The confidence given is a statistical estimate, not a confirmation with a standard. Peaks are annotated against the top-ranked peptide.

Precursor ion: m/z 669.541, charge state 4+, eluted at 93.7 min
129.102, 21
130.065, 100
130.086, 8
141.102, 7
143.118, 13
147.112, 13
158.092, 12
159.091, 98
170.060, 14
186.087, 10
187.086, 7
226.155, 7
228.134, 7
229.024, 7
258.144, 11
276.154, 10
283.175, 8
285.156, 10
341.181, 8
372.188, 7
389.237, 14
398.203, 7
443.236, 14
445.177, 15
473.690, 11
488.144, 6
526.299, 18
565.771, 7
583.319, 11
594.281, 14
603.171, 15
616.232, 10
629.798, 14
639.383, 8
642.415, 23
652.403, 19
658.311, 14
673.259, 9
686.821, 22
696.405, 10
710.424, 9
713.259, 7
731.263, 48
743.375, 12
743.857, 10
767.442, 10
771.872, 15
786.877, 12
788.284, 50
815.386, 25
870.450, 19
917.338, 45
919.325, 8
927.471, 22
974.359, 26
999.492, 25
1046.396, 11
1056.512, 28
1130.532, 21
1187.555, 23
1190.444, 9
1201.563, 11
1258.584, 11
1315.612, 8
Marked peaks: 159.091 (W immonium), 731.263 (b6), 917.338 (b7), 1056.512 (y8), 815.386 (y14(2+)), 1187.555 (y9), 686.821 (y11(2+)), 927.471 (y7), 129.102 (y1-H2O), 771.872 (y13(2+)), 603.171 (internal-PDC(cam)DD), 629.798 (y10(2+)), 389.237 (y3), 594.281 (y9(2+)), 147.112 (y1), 158.092 (internal-NA-CO), 1046.396 (b8), 583.319 (y4), 1258.584 (y10), 258.144 (y2-H2O), 696.405 (y5), 616.232 (b5), 285.156 (internal-GLN), 767.442 (y6), 186.087 (internal-NA), 276.154 (y2), 1190.444 (b10), 341.181 (b3), 130.086 (y1-NH3), 226.155 (b2), 713.259 (b6-H2O), 228.134 (internal-LN), 372.188 (internal-SGLN), 488.144 (internal-PDC(cam)D)
First choice: KPDC(cam)DDWESGLNAMEC(cam)ALH(cam)LEK
Estimated confidence: possible
Lower-ranked matches: KPDC(cam)DDWESGLNAME(cam)C(cam)ALHLEK (unlikely)
The site of the modification is ambiguous.
Observed mass: 2674.135 Da

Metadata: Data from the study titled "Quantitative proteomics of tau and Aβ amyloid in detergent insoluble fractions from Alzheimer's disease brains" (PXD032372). Source organism: Homo sapiens. Sample conditions: material: frontal cortex; clinical group: Alzheimer's disease. Proteins were subjected to digestion with trypsin. Fragmentation was carried out by HCD, with Orbitrap Eclipse as the instrument.